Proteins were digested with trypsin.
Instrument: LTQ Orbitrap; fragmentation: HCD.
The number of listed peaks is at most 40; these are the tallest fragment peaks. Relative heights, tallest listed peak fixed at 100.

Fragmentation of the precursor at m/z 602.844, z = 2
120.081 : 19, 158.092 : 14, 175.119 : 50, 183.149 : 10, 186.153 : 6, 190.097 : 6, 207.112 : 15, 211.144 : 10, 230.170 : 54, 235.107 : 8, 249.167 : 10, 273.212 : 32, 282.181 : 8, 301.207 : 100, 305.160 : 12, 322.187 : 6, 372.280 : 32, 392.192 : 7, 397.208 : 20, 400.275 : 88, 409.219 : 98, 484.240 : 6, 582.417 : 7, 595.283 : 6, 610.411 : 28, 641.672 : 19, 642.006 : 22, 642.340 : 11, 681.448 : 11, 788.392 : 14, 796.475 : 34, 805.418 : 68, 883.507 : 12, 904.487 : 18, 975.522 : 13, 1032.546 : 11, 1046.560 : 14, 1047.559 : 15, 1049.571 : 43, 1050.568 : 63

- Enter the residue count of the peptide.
  Its length is 9 residues.

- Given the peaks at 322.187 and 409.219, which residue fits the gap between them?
  The separation is 87.032, consistent with serine (S) at residue mass 87.032.

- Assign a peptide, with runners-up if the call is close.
  [+229.1629]-AVPLADSFR
Assignment confidence: confident, 99%

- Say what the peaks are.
  b1	301.207
y3	409.219
b2	400.275
y7	805.418
intact tag	230.170
y1	175.119
b6	796.475
a1	273.212
a2	372.280
b4	610.411
internal PLAD	397.208
immonium F	120.081
y8	904.487
internal SF-CO	207.112
y1-NH3	158.092
y7-NH3	788.392
y2-NH3	305.160
b7	883.507
b5	681.448
internal PL-CO	183.149
internal PL	211.144
internal PLA	282.181
internal SF	235.107
y3-NH3	392.192
a4	582.417
y2	322.187
y5	595.283
internal PLADS	484.240